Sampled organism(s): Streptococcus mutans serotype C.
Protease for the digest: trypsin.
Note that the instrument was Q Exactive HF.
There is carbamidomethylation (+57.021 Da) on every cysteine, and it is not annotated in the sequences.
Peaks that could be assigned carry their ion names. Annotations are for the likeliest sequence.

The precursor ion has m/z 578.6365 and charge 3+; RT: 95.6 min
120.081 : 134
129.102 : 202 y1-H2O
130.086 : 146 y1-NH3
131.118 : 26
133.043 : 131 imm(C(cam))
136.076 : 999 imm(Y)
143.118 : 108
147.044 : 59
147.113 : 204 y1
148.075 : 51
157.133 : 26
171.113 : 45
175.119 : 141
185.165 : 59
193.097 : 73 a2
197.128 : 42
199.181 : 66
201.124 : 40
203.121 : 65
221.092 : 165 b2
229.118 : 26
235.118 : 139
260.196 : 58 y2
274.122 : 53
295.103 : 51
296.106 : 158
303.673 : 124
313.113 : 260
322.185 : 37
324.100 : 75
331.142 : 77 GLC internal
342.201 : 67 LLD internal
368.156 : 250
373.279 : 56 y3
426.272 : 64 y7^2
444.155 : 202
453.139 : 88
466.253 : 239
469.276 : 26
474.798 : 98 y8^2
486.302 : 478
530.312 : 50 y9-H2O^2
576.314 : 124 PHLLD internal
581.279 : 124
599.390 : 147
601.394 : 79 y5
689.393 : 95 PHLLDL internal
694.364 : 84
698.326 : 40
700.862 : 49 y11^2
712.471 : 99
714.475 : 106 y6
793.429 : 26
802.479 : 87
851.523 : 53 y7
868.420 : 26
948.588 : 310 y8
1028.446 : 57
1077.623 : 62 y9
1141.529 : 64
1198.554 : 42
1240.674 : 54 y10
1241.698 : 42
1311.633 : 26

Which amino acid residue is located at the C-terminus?
The residue is lysine (K).

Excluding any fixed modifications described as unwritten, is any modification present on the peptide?
No modifications to list.

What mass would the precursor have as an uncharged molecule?
Take the m/z, subtract 1.00728, multiply what remains by 3, and you get 1732.888 Da.

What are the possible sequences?
1. YGLCYEPHLLDLIK | 99%

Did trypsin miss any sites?
It has none.

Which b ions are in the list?
b2.

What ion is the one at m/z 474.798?
The ion at m/z 474.798 is y8^2, corresponding to the last 8 residues (PHLLDLIK), charge 2+.